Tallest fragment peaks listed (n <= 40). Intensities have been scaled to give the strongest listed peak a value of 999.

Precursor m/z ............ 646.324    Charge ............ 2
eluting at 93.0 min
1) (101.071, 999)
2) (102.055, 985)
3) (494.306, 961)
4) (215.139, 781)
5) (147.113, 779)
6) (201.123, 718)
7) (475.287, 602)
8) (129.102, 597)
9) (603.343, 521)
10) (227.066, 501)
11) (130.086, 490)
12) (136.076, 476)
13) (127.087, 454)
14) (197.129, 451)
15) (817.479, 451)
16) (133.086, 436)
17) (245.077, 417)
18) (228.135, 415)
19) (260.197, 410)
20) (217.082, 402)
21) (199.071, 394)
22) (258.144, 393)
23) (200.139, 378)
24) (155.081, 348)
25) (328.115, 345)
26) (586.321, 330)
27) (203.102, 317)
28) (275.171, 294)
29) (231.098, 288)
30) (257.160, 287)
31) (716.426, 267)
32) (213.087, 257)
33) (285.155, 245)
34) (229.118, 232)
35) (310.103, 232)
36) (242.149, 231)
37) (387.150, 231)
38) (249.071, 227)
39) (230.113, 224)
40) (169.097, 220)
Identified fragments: {"imm Q": 101.071, "a1": 102.055, "y1-H2O": 129.102, "y1-NH3": 130.086, "y1": 147.113, "a2": 217.082, "b2-H2O": 227.066, "b2": 245.077, "y2-H2O": 257.160, "y2-NH3": 258.144, "y2": 275.171, "b3-H2O": 328.115, "y4": 475.287, "y5-NH3": 586.321, "y5": 603.343, "y6": 716.426, "y7": 817.479}
Ranking:
1) EDTQ[Deamidated]TLQSLQK, probability 0.90
2) EDTQTLQSLQK isolated at M+1, probability 0.10
Mods: deamidation on Q4
Chemical formula: C53H90N14O23
Explained intensity: 49%
Protein's organism: Homo sapiens

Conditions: The sample comes from Homo sapiens. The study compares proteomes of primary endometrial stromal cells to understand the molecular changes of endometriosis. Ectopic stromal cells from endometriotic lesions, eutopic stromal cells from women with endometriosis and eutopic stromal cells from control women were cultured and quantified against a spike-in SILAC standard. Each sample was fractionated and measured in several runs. Sample conditions: method: SILAC spike-in standard, Q Exactive LC-MS/MS. Digested with trypsin. MS2 fragmentation method: HCD.